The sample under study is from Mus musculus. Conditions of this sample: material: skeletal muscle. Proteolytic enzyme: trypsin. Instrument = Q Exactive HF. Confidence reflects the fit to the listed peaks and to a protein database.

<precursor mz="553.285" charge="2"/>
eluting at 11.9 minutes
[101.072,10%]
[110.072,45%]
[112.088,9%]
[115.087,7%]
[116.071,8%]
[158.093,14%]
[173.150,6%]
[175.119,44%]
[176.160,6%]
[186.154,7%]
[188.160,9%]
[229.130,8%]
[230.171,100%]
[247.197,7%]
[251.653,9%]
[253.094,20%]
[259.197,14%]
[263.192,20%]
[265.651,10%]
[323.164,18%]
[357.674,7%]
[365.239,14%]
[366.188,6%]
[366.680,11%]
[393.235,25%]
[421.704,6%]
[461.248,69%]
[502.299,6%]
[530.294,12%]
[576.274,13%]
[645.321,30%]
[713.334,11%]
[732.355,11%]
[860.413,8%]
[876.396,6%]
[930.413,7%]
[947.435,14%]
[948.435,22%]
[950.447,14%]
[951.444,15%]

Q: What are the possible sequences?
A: (tmt)-YHDSQAR [0.99]

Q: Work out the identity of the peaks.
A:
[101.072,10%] [imm. Q]
[110.072,45%] [imm. H]
[112.088,9%] [imm. R-NH3]
[115.087,7%] [?]
[116.071,8%] [?]
[158.093,14%] [y1-NH3]
[173.150,6%] [?]
[175.119,44%] [y1]
[176.160,6%] [?]
[186.154,7%] [?]
[188.160,9%] [?]
[229.130,8%] [y2-NH3]
[230.171,100%] [cleaved tag]
[247.197,7%] [?]
[251.653,9%] [?]
[253.094,20%] [internal HD]
[259.197,14%] [?]
[263.192,20%] [?]
[265.651,10%] [?]
[323.164,18%] [?]
[357.674,7%] [b4-H2O++]
[365.239,14%] [a1]
[366.188,6%] [?]
[366.680,11%] [b4++]
[393.235,25%] [b1]
[421.704,6%] [b5-H2O++]
[461.248,69%] [y4]
[502.299,6%] [a2]
[530.294,12%] [b2]
[576.274,13%] [y5]
[645.321,30%] [b3]
[713.334,11%] [y6]
[732.355,11%] [b4]
[860.413,8%] [b5]
[876.396,6%] [?]
[930.413,7%] [?]
[947.435,14%] [?]
[948.435,22%] [?]
[950.447,14%] [?]
[951.444,15%] [?]

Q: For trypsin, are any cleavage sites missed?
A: Missed cleavages: none.

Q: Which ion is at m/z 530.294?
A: m/z 530.294: b2, the first 2 residues (YH), charge 1+.

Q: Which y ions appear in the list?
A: y1, y4, y5 and y6.